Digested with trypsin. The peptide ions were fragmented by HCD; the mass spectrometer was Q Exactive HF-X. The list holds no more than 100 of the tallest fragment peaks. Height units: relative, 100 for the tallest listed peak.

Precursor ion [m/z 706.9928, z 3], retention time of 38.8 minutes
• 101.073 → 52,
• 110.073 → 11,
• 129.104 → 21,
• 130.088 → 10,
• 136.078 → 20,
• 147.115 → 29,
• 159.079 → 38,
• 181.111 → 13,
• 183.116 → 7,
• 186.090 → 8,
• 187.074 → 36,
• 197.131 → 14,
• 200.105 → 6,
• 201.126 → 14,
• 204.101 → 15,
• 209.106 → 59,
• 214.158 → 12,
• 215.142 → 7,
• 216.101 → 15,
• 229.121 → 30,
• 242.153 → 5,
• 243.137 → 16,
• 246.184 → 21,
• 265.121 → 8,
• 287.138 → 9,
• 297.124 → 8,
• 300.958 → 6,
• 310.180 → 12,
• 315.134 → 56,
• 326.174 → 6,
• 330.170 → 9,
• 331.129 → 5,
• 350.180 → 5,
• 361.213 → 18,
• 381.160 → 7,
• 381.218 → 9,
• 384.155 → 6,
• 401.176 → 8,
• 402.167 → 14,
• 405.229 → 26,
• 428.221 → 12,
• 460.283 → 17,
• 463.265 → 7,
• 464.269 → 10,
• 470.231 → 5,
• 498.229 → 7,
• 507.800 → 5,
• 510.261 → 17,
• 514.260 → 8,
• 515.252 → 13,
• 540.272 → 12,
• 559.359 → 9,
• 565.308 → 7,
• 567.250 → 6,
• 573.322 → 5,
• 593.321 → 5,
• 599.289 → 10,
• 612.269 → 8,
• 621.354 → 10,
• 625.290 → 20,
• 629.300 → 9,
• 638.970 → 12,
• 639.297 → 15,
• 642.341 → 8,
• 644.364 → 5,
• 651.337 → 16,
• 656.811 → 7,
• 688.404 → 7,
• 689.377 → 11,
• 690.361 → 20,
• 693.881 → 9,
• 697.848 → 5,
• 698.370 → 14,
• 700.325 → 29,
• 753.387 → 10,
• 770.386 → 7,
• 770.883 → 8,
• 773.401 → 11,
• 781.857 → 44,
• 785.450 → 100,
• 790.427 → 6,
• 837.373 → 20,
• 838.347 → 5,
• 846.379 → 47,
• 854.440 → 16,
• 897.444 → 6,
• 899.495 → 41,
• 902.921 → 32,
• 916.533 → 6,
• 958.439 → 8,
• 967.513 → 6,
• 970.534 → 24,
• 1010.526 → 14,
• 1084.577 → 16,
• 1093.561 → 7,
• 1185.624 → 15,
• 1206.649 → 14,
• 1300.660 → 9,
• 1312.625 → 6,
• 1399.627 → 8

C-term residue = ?
Lysine, written K.

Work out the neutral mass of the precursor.
Evaluating 3 × (m/z − 1.00728) gives 2117.957 Da.

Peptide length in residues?
The peptide has 18 residues.

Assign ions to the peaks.
147.115: y1 | 310.180: y2 | 381.218: y3 | 510.261: y4 | 625.290: y5 | 753.387: y6 | 854.440: y7 | 967.513: y8 | 599.289: y10^2+ | 656.811: y11^2+ | 700.325: y12^2+ | 781.857: y13^2+ | 846.379: y14^2+ | 902.921: y15^2+ | 187.074: b2 | 315.134: b3 | 428.221: b4 | 129.104: y1-H2O | 130.088: y1-NH3 | 837.373: y14-H2O^2+ | 958.439: y16-NH3^2+ | 297.124: b3-H2O | 159.079: a2 | 287.138: a3 | 330.170: internal-DIT | 101.073: immonium Q | 136.078: immonium Y

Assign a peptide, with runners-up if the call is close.
DAQIEYSDDDITKN(+0.98)EAYK
Conf.: high
Could also be: none

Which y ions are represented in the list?
y1, y2, y3, y4, y5, y6, y7, y8, y10, y11, y12, y13, y14 and y15.

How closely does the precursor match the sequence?
The calculated m/z comes out at 706.9832, for an error of +13.6 ppm.

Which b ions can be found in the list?
b2, b3 and b4.

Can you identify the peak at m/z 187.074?
At m/z 187.074: b2, corresponding to the first 2 residues (DA), charge 1+.